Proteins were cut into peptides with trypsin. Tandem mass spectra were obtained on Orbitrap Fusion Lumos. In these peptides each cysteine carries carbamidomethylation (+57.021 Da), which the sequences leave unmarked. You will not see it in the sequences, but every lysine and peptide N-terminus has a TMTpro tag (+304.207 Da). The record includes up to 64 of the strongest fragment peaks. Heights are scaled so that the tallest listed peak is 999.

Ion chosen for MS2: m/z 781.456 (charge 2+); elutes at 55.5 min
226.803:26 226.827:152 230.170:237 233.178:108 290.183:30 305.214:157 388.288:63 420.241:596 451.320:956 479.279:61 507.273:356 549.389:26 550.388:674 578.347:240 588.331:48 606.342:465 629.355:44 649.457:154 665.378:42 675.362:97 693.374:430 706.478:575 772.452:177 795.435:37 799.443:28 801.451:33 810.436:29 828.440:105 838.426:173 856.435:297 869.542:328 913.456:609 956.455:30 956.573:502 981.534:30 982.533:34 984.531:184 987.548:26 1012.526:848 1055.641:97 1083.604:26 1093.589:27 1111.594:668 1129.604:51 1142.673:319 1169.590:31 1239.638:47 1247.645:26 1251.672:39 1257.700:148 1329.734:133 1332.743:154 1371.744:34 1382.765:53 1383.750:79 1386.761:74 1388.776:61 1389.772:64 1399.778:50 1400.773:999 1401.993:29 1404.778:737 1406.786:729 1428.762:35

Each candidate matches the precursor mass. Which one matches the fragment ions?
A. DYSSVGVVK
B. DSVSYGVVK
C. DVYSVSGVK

B.

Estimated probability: 0.99
Matched peaks: [(451.32, "y1"), (550.39, "y2"), (649.46, "y3"), (706.48, "y4"), (869.54, "y5"), (956.57, "y6"), (1055.64, "y7"), (1142.67, "y8"), (420.24, "b1"), (507.27, "b2"), (606.34, "b3"), (693.37, "b4"), (856.44, "b5"), (913.46, "b6"), (1012.53, "b7"), (1111.59, "b8"), (588.33, "b3-H2O"), (675.36, "b4-H2O"), (838.43, "b5-H2O"), (1093.59, "b8-H2O"), (479.28, "a2"), (578.35, "a3"), (665.38, "a4"), (828.44, "a5"), (984.53, "a7"), (1083.60, "a8"), (772.45, "prec-H2O++"), (305.21, "whole tag")]